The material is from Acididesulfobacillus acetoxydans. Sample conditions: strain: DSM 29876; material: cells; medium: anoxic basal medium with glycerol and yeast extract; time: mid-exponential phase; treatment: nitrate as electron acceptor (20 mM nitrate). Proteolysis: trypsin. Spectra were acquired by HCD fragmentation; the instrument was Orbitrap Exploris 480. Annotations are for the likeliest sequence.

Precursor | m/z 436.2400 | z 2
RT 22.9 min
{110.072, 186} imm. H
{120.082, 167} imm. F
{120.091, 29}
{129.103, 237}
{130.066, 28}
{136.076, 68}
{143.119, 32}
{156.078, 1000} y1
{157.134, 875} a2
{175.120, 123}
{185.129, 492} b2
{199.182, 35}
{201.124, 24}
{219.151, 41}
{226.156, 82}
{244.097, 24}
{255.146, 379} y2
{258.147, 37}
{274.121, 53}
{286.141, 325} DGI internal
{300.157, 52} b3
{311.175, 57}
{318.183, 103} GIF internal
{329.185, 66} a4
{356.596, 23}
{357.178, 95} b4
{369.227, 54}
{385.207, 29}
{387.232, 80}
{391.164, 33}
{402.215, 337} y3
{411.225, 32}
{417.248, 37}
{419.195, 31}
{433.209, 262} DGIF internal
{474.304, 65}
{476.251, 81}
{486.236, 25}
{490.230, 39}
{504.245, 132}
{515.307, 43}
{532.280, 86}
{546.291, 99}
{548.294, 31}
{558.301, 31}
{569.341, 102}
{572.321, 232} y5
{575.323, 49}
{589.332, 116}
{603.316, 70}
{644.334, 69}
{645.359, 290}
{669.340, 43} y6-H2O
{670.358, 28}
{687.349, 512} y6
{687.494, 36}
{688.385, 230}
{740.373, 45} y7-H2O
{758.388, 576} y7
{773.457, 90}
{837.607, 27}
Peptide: IADGIFVH - secure
Mods: none
Calculated mass: 870.4600 Da
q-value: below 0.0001
Protein match: Cobalamin (Vitamin B12)-binding domain protein (DEACI_1432, A0A8S0W7H8)
Protein's organism: Acididesulfobacillus acetoxydans
Observed mass: 870.465 Da
Residues whose order the peaks leave open: none